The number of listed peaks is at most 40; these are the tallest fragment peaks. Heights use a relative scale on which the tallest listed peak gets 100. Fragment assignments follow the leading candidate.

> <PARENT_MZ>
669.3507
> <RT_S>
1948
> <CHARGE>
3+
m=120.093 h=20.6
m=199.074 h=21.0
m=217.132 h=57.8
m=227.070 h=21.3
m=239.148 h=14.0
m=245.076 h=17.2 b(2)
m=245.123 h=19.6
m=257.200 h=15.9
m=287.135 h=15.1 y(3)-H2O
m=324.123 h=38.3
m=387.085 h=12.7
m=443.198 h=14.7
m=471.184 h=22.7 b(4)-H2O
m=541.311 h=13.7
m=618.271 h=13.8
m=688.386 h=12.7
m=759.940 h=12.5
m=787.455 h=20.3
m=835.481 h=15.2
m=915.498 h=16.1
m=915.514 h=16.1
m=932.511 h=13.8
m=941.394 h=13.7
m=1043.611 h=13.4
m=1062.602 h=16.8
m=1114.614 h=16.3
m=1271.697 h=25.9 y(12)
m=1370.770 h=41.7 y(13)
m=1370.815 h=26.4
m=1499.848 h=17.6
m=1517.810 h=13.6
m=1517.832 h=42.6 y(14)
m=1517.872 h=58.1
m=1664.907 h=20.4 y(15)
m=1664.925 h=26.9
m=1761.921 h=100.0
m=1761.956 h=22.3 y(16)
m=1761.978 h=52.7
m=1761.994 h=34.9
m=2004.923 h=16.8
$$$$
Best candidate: EDPFFVVRGEVQKAVNTA, strong
Modifications: none
Elemental formula: C90H140N24O28
Calculated monoisotopic mass: 2005.0269 Da
Mass error: +1.7 ppm
Share of listed intensity explained: 21%
Backbone bonds with an ion: 5 of 17
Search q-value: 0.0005
Protein: Syntaxin-10 (STX10, O60499)
Position in protein: 4-21
Neutral mass: 2005.030 Da

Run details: Source organism: Homo sapiens. Experimental condition: run type: fraction series; strain: IHW09090; material: HLA-homozygous B lymphoblastoid cells; medium: RPMI with 15% fetal bovine serum and sodium pyruvate; extract: HLA-DQ-bound peptides (SPVL3 antibody affinity eluate); fraction: RP-HPLC fraction 24. Which protease was used? None; the peptides were measured undigested. Mass spectrometer used: TripleTOF 5600.